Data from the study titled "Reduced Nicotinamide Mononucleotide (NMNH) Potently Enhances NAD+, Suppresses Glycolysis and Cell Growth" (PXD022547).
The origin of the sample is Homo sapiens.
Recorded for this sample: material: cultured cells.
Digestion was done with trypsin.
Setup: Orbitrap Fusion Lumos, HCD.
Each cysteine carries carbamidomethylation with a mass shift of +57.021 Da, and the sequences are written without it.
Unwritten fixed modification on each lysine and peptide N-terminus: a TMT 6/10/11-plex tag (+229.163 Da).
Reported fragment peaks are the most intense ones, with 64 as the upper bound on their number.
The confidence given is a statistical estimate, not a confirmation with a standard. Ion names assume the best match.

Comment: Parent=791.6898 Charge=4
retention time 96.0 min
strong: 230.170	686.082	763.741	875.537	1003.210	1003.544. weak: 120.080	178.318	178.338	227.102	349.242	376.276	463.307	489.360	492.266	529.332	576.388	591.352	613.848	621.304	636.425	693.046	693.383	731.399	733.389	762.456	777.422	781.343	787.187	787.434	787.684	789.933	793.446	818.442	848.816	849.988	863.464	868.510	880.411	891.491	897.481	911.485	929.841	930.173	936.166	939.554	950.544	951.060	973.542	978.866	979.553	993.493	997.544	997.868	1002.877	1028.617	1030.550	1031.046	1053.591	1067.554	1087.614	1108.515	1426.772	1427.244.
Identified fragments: 376.276 [y1 +K] | 463.307 [y2 +S] | 576.388 [y3 +L] | 762.456 [y5 +GE] | 875.537 [y6 +L] | 1087.614 [y8 +PD] | 793.446 [y12^2] | 849.988 [y13^2 +L] | 1028.617 [y14^2 +K] | 686.082 [y14^3] | 891.491 [y19^3] | 929.841 [y20^3 +D] | 492.266 [b2 +FD] | 621.304 [b3 +E] | 781.343 [b4 +C] | 880.411 [b5 +V] | 993.493 [b6 +L] | 1108.515 [b7 +D] | 733.389 [b8^2 +K] | 789.933 [b9^2 +L] | 818.442 [b10^2 +G] | 911.485 [b11^2 +W] | 693.046 [b13^3 +VR] | 763.741 [b15^3 +PD] | 863.464 [b18^3 +LGE] | 930.173 [b20^3 +LS] | 973.542 [y7-17] | 613.848 [y9-17^2] | 1030.550 [b13-17^2] | 349.242 [a1] | 787.187 [precursor-18^4] | 787.434 [precursor-17^4] | 120.080 [immonium F] | 230.170 [cleaved tag] | 693.383 [b13^3 M+1] | 787.684 [precursor-17^4 M+1] | 1031.046 [b13-17^2 M+1]
Proposed peptides: {"FDECVLDKLGWVRPDLGELSK": "near certain, 99%"}
PTMs: only the fixed ones | Calculated monoisotopic mass: 3162.7356 Da | Mass error: -1.7 ppm | Matched intensity: 56% | Cleavages seen: 17 of 20 | Precursor neutral mass: 3162.730 Da | Stretches of unproven order: V12-R13, P14-D15, G17-E18